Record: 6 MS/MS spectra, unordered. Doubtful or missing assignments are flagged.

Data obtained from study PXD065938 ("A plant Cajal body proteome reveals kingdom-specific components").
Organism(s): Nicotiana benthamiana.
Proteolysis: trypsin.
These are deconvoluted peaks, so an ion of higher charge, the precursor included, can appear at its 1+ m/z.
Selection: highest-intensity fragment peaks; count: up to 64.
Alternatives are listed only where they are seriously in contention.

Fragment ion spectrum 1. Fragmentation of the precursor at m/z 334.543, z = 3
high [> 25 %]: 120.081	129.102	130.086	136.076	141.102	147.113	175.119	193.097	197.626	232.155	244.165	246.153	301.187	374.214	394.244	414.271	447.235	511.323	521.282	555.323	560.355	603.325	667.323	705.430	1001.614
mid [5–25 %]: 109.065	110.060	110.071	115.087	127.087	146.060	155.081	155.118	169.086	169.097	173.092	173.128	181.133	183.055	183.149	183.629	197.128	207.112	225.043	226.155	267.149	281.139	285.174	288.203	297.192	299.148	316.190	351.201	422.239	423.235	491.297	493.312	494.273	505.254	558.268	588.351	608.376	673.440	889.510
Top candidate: [Delta:H(2)C(2)]-AAKPPPIGPK
Est. probability: 85%
Peak annotations: 129.10 [y1-H2O] | 130.09 [y1-NH3] | 141.10 [a2] | 147.11 [y1] | 169.10 [b2] | 197.63 [b4²⁺] | 226.16 [y2-H2O] | 244.17 [y2] | 246.15 [b5²⁺] | 297.19 [b3] | 301.19 [y3] | 394.24 [b4] | 414.27 [y4] | 491.30 [b5] | 511.32 [y5] | 560.36 [a6] | 588.35 [b6] | 608.38 [y6] | 705.43 [y7] | 1001.61 [precursor]

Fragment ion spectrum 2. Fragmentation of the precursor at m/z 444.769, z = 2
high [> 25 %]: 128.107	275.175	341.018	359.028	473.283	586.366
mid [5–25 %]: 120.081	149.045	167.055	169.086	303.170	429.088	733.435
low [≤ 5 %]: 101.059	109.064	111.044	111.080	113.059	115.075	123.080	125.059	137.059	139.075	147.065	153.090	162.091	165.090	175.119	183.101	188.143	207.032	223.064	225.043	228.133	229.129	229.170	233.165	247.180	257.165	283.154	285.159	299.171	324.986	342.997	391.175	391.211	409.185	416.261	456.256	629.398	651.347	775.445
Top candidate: [Acetyl]-IFIGGLAR
Est. probability: 85%
Peak annotations: 120.08 [immonium F] | 128.11 [a1] | 175.12 [y1] | 228.13 [internal-IGG] | 229.13 [y2-NH3] | 275.18 [a2] | 285.16 [b2-H2O] | 299.17 [internal-GGLA] | 303.17 [b2] | 456.26 [y5-NH3] | 586.37 [y6] | 733.44 [y7]

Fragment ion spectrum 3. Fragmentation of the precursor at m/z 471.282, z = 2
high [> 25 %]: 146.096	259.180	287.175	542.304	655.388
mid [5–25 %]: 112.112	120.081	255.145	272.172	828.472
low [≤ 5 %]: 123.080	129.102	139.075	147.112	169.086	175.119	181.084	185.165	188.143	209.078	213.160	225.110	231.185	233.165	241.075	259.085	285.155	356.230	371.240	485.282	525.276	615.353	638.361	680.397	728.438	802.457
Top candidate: [Delta:H(2)C(2)]-LFIGNVPR
Est. probability: 80%
Peak annotations: 112.11 [a1] | 120.08 [immonium F] | 175.12 [y1] | 255.15 [y2-NH3] | 259.18 [a2] | 272.17 [y2] | 285.16 [internal-IGN] | 287.18 [b2] | 371.24 [y3] | 485.28 [y4] | 525.28 [y5-NH3] | 542.30 [y5] | 638.36 [y6-NH3] | 655.39 [y6] | 802.46 [y7]

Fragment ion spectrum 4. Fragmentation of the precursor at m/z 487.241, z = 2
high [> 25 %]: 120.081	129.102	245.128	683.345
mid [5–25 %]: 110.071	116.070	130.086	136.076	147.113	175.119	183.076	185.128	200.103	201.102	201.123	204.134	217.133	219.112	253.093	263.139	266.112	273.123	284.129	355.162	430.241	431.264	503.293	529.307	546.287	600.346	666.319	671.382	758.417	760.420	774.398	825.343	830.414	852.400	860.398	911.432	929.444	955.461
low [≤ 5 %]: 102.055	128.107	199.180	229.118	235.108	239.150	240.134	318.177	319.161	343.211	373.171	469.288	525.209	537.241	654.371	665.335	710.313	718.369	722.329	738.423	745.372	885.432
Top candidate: [Acetyl]-TFHDLNGK
Est. probability: 90%
Peak annotations: 110.07 [immonium H] | 116.07 [a1] | 120.08 [immonium F] | 129.10 [y1-H2O] | 130.09 [y1-NH3] | 147.11 [y1] | 201.12 [internal-DL-CO] | 204.13 [y2] | 229.12 [internal-DL] | 253.09 [internal-HD] | 263.14 [a2] | 273.12 [b2-H2O] | 318.18 [y3] | 431.26 [y4] | 525.21 [b4-H2O] | 546.29 [y5] | 665.34 [y6-H2O] | 666.32 [y6-NH3] | 683.35 [y6] | 830.41 [y7]

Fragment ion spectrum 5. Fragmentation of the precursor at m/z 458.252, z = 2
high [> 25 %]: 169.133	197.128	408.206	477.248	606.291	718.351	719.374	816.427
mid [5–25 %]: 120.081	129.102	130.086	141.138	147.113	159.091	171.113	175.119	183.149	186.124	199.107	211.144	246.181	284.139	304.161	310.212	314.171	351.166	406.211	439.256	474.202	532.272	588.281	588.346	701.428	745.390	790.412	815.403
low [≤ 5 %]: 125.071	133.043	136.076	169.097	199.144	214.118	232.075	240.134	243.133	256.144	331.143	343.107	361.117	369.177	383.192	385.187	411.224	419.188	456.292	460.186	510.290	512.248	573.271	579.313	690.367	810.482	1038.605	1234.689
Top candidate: [Delta:H(2)C(2)]-VALEAC[Carbamidomethyl]VK
Est. probability: 80%
Peak annotations: 129.10 [y1-H2O] | 130.09 [y1-NH3] | 133.04 [immonium C(cam)] | 147.11 [y1] | 169.13 [a2] | 197.13 [b2] | 232.08 [internal-AC[Carbamidomethyl]] | 243.13 [internal-LE] | 246.18 [y2] | 310.21 [b3] | 314.17 [internal-ALE] | 331.14 [internal-AC[Carbamidomethyl]V] | 343.11 [internal-EAC[Carbamidomethyl]-H2O] | 361.12 [internal-EAC[Carbamidomethyl]] | 406.21 [y3] | 439.26 [b4] | 460.19 [internal-EAC[Carbamidomethyl]V] | 474.20 [internal-LEAC[Carbamidomethyl]] | 477.25 [y4] | 510.29 [b5] | 588.28 [y5-H2O] | 606.29 [y5] | 719.37 [y6] | 790.41 [y7]

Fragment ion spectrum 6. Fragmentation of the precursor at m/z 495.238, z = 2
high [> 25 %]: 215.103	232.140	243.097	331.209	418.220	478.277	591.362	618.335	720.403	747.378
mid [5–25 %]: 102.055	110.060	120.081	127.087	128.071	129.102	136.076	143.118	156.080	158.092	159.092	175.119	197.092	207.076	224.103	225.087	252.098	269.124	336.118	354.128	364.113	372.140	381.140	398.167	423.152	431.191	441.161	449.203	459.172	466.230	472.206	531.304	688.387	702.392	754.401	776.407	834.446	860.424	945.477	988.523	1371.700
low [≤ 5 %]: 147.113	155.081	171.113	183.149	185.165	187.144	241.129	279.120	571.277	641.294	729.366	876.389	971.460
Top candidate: [Delta:H(2)C(2)]-ESESLWGR
Est. probability: 45%
Peak annotations: 102.06 [immonium E] | 128.07 [a1] | 158.09 [y1-NH3] | 159.09 [immonium W] | 175.12 [y1] | 215.10 [a2] | 225.09 [b2-H2O] | 232.14 [y2] | 243.10 [b2] | 354.13 [b3-H2O] | 372.14 [b3] | 418.22 [y3] | 441.16 [b4-H2O] | 459.17 [b4] | 531.30 [y4] | 618.34 [y5] | 729.37 [y6-H2O] | 747.38 [y6]